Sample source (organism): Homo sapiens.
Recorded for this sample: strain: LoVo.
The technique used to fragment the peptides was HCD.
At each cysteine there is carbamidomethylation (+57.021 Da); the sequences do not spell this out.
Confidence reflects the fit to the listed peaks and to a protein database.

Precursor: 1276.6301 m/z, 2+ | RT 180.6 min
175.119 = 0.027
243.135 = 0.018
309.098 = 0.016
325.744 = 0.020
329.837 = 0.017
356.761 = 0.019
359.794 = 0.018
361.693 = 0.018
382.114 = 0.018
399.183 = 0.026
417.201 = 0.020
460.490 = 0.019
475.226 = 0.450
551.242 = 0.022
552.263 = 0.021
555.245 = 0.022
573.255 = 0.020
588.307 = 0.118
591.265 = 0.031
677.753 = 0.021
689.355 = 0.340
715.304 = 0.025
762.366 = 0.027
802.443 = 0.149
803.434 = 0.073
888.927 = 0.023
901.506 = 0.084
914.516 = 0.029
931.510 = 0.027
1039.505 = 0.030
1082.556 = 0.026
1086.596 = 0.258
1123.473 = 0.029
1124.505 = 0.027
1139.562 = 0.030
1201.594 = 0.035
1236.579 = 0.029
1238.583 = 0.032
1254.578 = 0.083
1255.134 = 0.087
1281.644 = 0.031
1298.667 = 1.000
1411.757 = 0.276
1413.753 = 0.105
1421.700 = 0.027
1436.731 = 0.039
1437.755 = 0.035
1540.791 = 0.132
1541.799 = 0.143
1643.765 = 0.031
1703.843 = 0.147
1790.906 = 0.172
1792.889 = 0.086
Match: [Carbamyl]-SSSSLEKSYELPDGQVITIGNER (moderate, 65%) / SSSSLEK[Carbamyl]SYELPDGQVITIGNER (very weak, 35%)
Same sequence; the site is what is uncertain.
Observed mass: 2551.246 Da
Peak assignments, taking the likeliest candidate: y1 175.12, LE internal 243.14, y4 475.23, y5 588.31, y6 689.36, b7 762.37, y7 802.44, y8 901.51, b19²⁺ 1039.51, y10 1086.60, b10-H2O 1123.47, y11 1201.59, b11-H2O 1236.58, b11 1254.58, y12-NH3 1281.64, y12 1298.67, y13 1411.76, y14 1540.79, y14 isotope 1541.80, y15 1703.84, y16 1790.91